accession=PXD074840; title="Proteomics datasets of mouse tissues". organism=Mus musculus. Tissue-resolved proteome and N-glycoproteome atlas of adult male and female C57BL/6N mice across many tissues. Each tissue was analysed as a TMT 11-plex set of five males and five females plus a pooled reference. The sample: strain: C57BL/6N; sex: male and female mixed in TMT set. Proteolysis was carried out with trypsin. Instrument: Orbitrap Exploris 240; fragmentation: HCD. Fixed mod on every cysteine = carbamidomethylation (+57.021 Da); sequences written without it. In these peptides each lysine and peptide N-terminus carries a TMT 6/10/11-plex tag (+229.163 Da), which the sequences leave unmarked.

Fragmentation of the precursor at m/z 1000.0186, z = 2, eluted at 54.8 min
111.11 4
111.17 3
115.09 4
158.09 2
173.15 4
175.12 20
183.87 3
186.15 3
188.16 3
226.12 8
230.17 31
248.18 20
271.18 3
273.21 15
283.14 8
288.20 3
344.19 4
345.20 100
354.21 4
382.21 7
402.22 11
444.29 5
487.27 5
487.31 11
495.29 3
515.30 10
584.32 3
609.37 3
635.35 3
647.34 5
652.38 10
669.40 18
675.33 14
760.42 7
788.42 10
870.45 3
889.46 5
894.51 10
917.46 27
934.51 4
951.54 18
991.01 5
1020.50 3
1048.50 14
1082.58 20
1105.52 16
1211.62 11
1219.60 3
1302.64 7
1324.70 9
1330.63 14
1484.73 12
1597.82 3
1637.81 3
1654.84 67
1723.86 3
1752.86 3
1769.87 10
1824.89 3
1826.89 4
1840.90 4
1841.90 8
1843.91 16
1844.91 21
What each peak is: y1-NH3 158.09; y1 175.12; internal-PQ 226.12; tag ion 230.17; y2-NH3 271.18; internal-GPQ 283.14; y2 288.20; b1 345.20; internal-PQGV 382.21; b2 402.22; y4 444.29; a3 487.31; internal-PQGVL 495.29; b3 515.30; a4 647.34; y6-NH3 652.38; y6 669.40; b4 675.33; a5 760.42; b5 788.42; a6 889.46; y8 894.51; b6 917.46; y9-NH3 934.51; y9 951.54; prec-H2O 2+ 991.01; a7 1020.50; b7 1048.50; y10 1082.58; b8 1105.52; y11 1211.62; a10 1302.64; y12 1324.70; b10 1330.63; y13 1484.73; y14 1597.82; y15-NH3 1637.81; y15 1654.84
Possible peptides: {"N[Deamidated]GICLEMGPQPQGVLR": "99%"}
Mods: deamidation on N1 | Chemical formula: C82[13C]4H144N23[15N]O26S2 | Mass error: -0.2 ppm | Protein: N-acyl-aromatic-L-amino acid amidohydrolase (carboxylate-forming) (Acy3, Q91XE4) | Protein positions: 172-187 | Protein's organism: Mus musculus | Residues whose order the peaks leave open: P9-Q10, P11-Q12, G13-V14